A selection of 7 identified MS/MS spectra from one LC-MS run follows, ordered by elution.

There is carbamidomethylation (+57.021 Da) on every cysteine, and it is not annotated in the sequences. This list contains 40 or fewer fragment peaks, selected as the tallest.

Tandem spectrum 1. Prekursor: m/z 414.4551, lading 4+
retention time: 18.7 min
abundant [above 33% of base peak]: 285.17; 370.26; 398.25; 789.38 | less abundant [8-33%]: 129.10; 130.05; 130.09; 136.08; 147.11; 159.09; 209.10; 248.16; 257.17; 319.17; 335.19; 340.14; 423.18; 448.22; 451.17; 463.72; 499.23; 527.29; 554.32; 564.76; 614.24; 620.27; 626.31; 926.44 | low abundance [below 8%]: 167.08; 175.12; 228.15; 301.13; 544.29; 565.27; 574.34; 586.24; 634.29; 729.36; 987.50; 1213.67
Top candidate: RAGLEMAHYYQSTK (99%)
PTMs: none; Formula: C72H111N21O22S; Matched intensity: 73%; Protein's organism: Sordaria macrospora
Ion assignments:
mz,ion
285.17,b3
398.25,b4
370.26,a4
789.38,y6
129.10,y1-H2O
257.17,a3
463.72,y7 2+
147.11,y1
626.31,y5
136.08,immonium Y
527.29,b5
335.19,y3
620.27,y10-H2O 2+
209.10,internal-AH
130.09,y1-NH3
340.14,internal-MAH
564.76,y9 2+
926.44,y7
248.16,y2
228.15,b2
301.13,internal-HY

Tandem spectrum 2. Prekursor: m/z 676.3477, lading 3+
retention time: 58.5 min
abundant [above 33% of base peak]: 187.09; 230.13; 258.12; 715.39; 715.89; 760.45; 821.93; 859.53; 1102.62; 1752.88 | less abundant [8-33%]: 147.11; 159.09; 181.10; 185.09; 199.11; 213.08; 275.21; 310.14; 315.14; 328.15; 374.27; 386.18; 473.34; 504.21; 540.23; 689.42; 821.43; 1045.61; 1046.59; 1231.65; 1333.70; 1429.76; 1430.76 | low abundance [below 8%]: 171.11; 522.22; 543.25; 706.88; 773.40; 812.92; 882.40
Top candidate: AWQPDPTEGWVASEVVKK (99%)
PTMs: none; Formula: C93H139N23O28; Matched intensity: 67%; Protein's organism: Sordaria macrospora
Ion assignments:
mz,ion
258.12,b2
760.45,y7
230.13,a2
1752.88,y16-NH3
715.39,y13 2+
859.53,y8
1102.62,y10
159.09,immonium W
689.42,y6
386.18,b3
1231.65,y11
821.43,y15 2+
275.21,y2
213.08,internal-PD
374.27,y3
1429.76,y13
310.14,internal-PDP
328.15,internal-PTE
315.14,internal-WQ
181.10,internal-PT-H2O
1045.61,y9
185.09,internal-PD-CO
199.11,internal-PT
540.23,internal-PDPTE
473.34,y4
812.92,y15-NH3 2+
171.11,internal-VA
706.88,y13-NH3 2+

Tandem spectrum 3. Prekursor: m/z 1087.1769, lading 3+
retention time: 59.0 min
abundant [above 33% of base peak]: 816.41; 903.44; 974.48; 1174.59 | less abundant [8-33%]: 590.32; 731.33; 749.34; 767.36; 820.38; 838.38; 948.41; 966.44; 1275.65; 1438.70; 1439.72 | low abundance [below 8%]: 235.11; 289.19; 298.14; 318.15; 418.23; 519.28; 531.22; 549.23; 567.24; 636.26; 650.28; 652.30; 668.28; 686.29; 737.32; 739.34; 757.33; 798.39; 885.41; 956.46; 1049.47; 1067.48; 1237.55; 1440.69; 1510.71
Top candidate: TSFSSGSIAQTSTYSGSTAYTSIASPEATEAAK (90%)
PTMs: none; Formula: C138H215N35O56; Matched intensity: 84%; Protein's organism: Sordaria macrospora
Ion assignments:
mz,ion
974.48,y10
903.44,y9
816.41,y8
1174.59,y12
1275.65,y13
749.34,b8-H2O
966.44,b10
1438.70,y14
590.32,y6
767.36,b8
820.38,b9-H2O
838.38,b9
956.46,y10-H2O
636.26,b7-H2O
519.28,y5
1067.48,b11
289.19,y3
318.15,b3-H2O
418.23,y4
1049.47,b11-H2O
1237.55,b13-H2O
298.14,internal-PEA
549.23,b6-H2O
235.11,internal-SF
567.24,b6
798.39,y8-H2O

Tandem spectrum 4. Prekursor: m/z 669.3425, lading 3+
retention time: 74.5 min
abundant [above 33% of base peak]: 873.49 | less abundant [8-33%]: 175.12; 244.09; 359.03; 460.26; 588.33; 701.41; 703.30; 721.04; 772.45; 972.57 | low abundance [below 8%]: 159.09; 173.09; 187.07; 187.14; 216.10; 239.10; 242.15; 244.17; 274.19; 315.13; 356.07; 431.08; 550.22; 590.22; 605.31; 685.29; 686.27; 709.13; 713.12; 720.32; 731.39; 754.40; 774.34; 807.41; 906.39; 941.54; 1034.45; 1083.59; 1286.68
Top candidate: TNGNYGLADQVTALQWVR (99%)
PTMs: none; Formula: C88H136N26O28; Matched intensity: 76%; Protein's organism: Sordaria macrospora
Ion assignments:
mz,ion
873.49,y7
772.45,y6
701.41,y5
588.33,y4
460.26,y3
972.57,y8
175.12,y1
703.30,b7-NH3
244.09,internal-DQ
1034.45,b10
774.34,b8-NH3
216.10,b2
720.32,b7
590.22,b6-NH3
159.09,immonium W
187.07,internal-AD
173.09,internal-TA
550.22,b5
274.19,y2
906.39,b9
1286.68,y11
1083.59,y9-NH3
242.15,internal-LQ
315.13,internal-ADQ

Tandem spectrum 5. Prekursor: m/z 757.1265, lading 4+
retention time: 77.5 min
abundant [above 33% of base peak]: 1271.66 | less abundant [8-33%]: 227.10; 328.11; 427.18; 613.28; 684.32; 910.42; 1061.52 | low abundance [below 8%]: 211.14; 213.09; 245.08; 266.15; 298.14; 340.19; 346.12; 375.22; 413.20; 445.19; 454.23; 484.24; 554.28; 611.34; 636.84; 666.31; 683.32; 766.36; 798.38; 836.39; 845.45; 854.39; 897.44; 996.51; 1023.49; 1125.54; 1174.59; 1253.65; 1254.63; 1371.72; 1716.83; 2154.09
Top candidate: STPSVEAEAPEIVDETVPLSESFHVVEK (90%)
PTMs: none; Formula: C133H209N31O49; Matched intensity: 73%; Protein's organism: Sordaria macrospora
Ion assignments:
mz,ion
1271.66,y11
1061.52,y9
328.11,internal-DET-H2O
227.10,internal-PE
427.18,internal-EAPE
613.28,internal-PSVEAE
2154.09,y19
845.45,y7
346.12,internal-DET
413.20,internal-PSVE
340.19,internal-PEI
1174.59,y10
245.08,internal-DE
554.28,internal-PEIVD
854.39,b9-H2O
211.14,internal-PL
445.19,internal-VDET
375.22,y3
1253.65,y11-H2O
298.14,internal-EAP
611.34,y5
1254.63,y11-NH3
683.32,internal-PEIVDE
454.23,b5-H2O
484.24,internal-PSVEA

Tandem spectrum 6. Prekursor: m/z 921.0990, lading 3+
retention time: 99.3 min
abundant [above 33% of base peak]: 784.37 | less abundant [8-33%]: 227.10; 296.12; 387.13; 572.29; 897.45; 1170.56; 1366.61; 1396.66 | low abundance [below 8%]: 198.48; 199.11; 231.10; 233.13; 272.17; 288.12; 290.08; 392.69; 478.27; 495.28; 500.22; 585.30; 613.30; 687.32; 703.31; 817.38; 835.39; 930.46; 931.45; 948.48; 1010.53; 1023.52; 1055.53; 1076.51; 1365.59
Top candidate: TPYLSSWLQCEPECLLPDNWPR (99%)
PTMs: only the fixed ones; Formula: C124H181N31O37S2; Matched intensity: 83%; Protein's organism: Sordaria macrospora
Ion assignments:
mz,ion
784.37,y6
897.45,y7
572.29,y4
387.13,internal-CEP
1396.66,y11
227.10,internal-EP
1366.61,b11 isotope
1170.56,y9
392.69,y6 2+
1365.59,b11
272.17,y2
1010.53,y8
930.46,b8-H2O
687.32,y5
613.30,internal-PECLL
817.38,b7-H2O
948.48,b8
835.39,b7
500.22,internal-PECL
290.08,internal-CE
199.11,b2

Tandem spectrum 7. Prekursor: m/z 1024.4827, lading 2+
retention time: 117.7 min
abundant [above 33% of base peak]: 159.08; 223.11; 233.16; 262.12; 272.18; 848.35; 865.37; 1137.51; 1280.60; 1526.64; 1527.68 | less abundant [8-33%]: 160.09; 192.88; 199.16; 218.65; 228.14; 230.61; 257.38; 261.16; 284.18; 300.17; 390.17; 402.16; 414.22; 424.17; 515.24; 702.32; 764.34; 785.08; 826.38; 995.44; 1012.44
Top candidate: FNQPTNYFSAENLWIFG (90%)
PTMs: none; Formula: C98H130N22O27; Matched intensity: 29%; Protein's organism: Sordaria macrospora
Ion assignments:
mz,ion
262.12,b2
223.11,y2
848.35,b7-NH3
865.37,b7
1012.44,b8
995.44,b8-NH3
390.17,b3
702.32,b6
402.16,internal-SAEN

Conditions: The sample was taken from Sordaria macrospora. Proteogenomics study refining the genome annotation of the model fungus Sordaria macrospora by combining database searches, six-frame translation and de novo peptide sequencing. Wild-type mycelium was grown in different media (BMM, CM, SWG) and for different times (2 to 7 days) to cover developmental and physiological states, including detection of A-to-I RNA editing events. Sample details: strain: R19027 (wild type); genotype: wild type; genome: PRJNA391581; material: mycelium; time: 7 days; medium: BMM liquid medium; method: trypsin digestion, pH 8. The sample was digested using trypsin.